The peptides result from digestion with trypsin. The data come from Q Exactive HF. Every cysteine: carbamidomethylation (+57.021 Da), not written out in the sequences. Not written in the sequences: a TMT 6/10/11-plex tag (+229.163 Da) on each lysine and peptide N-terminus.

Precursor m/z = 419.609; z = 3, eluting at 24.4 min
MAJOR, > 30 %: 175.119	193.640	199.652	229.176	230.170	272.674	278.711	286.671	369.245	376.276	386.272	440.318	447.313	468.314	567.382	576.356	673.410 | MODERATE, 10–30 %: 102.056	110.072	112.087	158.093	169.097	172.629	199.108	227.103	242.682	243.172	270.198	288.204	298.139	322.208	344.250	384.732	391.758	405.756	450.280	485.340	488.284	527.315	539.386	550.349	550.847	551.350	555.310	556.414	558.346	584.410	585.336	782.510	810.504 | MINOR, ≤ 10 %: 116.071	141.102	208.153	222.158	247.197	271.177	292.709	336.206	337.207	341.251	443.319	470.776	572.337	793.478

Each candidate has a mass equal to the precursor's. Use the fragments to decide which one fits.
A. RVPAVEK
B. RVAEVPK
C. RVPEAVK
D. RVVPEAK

Selected: D, RVVPEAK.

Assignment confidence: almost certain
Assignments:
102.056: Imm-E
112.087: Imm-R-NH3
193.640: b1++
199.108: internal-PE-CO
227.103: internal-PE
230.170: tag ion
243.172: b2++
292.709: b3++
298.139: internal-PEA
337.207: y4++
376.276: y1+
386.272: b1+
405.756: b5++
447.313: y2+
468.314: b2-NH3+
485.340: b2+
556.414: a3+
558.346: y3-H2O+
567.382: b3-NH3+
576.356: y3+
584.410: b3+
673.410: y4+
782.510: a5+
793.478: b5-NH3+
810.504: b5+